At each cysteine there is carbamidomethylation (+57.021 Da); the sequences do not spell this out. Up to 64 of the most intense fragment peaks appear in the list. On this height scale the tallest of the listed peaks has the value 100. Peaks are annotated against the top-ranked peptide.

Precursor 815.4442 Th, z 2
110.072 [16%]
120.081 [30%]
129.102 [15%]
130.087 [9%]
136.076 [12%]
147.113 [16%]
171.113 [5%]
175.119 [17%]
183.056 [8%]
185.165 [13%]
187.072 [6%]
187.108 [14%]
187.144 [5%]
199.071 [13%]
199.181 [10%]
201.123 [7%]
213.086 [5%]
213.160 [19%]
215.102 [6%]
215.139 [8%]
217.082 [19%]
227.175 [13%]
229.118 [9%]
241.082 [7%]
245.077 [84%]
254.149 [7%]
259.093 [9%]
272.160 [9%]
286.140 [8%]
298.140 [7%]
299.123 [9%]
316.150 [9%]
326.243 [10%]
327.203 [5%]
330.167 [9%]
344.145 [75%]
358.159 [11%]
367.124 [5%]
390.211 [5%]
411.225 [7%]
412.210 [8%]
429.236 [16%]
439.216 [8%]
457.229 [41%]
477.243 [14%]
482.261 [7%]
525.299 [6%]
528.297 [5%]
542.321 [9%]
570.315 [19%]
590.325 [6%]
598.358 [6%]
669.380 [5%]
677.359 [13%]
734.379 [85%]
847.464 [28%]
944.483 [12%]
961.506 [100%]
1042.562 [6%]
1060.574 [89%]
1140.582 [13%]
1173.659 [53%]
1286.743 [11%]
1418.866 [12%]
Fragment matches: y1 175.119; y4 390.211; y5 477.243; y6 590.325; y7 677.359; y8 734.379; y9 847.464; y10 961.506; y11 1060.574; y12 1173.659; y13 1286.743; b2 245.077; b3 344.145; b4 457.229; b5 570.315; b6 669.380; y10-NH3 944.483; y11-H2O 1042.562; b4-H2O 439.216; a2 217.082; a3 316.150; a4 429.236; a5 542.321; internal IG 171.113; internal VL-CO 185.165; internal LL-CO 199.181; internal SL 201.123; internal VL 213.160; internal LL 227.175; internal EV 229.118; internal VLL 326.243; internal LVN 327.203
Likeliest peptide: N(deam)EVLLVNIGSLSTGGR
Certainty: 0.98
Could also be: none found
PTMs: deamidation on N1 | Elemental formula: C69H120N20O25 | Calculated monoisotopic mass: 1628.8733 Da | Error: +0.3 ppm | Intensity explained: 73% | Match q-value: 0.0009 | Residues whose order the peaks leave open: N1-E2, T13-G15

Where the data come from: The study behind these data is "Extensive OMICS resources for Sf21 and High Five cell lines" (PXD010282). Organisms in this study: Spodoptera frugiperda and Trichoplusia ni. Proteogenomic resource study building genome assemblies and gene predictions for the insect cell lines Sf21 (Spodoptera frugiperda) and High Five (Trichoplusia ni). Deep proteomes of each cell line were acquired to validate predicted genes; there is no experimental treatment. Sample conditions: strain: Sf21; material: cells; extract: tryptic peptides, high pH reversed-phase prefractionated; method: MaxQuant Andromeda peak list, HCD FTMS. Protease: trypsin. Processing: isotope clusters collapsed and converted to charge 1; other peaks left as measured.